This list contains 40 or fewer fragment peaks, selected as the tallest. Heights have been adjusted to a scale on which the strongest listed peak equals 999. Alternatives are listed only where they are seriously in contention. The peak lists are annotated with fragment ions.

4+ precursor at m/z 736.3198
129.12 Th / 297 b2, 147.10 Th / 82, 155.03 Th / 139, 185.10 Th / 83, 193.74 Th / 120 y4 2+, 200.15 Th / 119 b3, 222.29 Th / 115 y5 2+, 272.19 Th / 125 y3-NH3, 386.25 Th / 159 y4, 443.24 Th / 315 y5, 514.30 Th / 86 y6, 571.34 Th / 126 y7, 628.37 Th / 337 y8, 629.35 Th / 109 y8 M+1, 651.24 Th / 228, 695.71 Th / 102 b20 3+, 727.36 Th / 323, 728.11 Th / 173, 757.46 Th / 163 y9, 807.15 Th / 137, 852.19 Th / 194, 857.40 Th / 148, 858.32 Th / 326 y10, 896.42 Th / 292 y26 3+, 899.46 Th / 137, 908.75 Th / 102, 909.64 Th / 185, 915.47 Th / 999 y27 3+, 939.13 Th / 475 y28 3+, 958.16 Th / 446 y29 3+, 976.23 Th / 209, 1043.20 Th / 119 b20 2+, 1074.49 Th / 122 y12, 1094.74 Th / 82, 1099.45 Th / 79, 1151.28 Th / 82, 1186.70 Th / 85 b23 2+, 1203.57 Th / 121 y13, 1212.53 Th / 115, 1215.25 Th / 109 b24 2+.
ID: AGAGDEADDERSELSHVETDTEGGAGPGGR 0.90
Modified residues: none; Molecular formula: C115H180N38O53; Calculated monoisotopic mass: 2941.2558 Da; Precursor error: -1.9 ppm; Intensity explained: 68%; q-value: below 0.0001; Protein: Rho GTPase-activating protein 23 (Arhgap23, Q69ZH9); Residues the ladder does not order: D5-V17, T19-D20, P27-R30

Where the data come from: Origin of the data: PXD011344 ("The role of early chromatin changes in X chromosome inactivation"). Sampled organism(s): Mus musculus. The sample: strain: TX1072 female embryonic stem cell line or derived clone; material: embryonic stem cell nuclear extract; extract: anti-FLAG immunoprecipitation, on-bead digest. Enzyme: trypsin. Instrument: Orbitrap Fusion, HCD. Expect fragment mass errors of up to 0.5 m/z.